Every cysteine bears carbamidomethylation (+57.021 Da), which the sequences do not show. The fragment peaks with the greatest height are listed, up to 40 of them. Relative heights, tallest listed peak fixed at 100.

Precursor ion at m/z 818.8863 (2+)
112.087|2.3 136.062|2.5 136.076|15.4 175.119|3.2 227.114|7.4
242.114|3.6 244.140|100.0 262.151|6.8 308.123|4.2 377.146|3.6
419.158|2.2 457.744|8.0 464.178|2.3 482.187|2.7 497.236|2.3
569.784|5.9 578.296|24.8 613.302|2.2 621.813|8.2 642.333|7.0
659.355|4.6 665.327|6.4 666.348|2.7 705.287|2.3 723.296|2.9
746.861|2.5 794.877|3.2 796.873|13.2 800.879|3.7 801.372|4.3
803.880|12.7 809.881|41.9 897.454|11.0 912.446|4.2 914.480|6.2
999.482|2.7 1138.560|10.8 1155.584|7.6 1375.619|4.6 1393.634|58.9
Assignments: 175.12 is y1 | 262.15 is y2 | 659.36 is y6 | 914.48 is y9 | 457.74 is y9++ | 1155.58 is y12 | 578.30 is y12++ | 621.81 is y13++ | 665.33 is y14++ | 746.86 is y15++ | 308.12 is b3 | 482.19 is b5 | 723.30 is b8 | 1375.62 is b15 | 244.14 is y2-H2O | 642.33 is y6-NH3 | 897.45 is y9-NH3 | 1138.56 is y12-NH3 | 569.78 is y12-NH3++ | 613.30 is y13-NH3++ | 377.15 is b4-H2O | 464.18 is b5-H2O | 705.29 is b8-H2O | 809.88 is p-H2O++ | 242.11 is int SPG | 497.24 is int PGSPGT | 112.09 is imm R-NH3 | 136.08 is imm Y
Proposed peptide: SGYSSPGSPGTPGSRSR
Confidence: 99%
Theoretical neutral mass: 1635.7601 Da
Matched intensity: 72%
Cleavages seen: 8 of 16
Protein match: Microtubule-associated protein tau (MAPT, P10636)
Position in protein: 512-528
Organism: Homo sapiens
Precursor neutral mass: 1635.758 Da

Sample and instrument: Derived from Homo sapiens. Experimental condition: material: recombinant tau 0N4R protein; genotype: wild type tau; treatment: PKA then GSK-3beta phosphorylation. Digestion enzyme: trypsin. Which instrument? Q Exactive.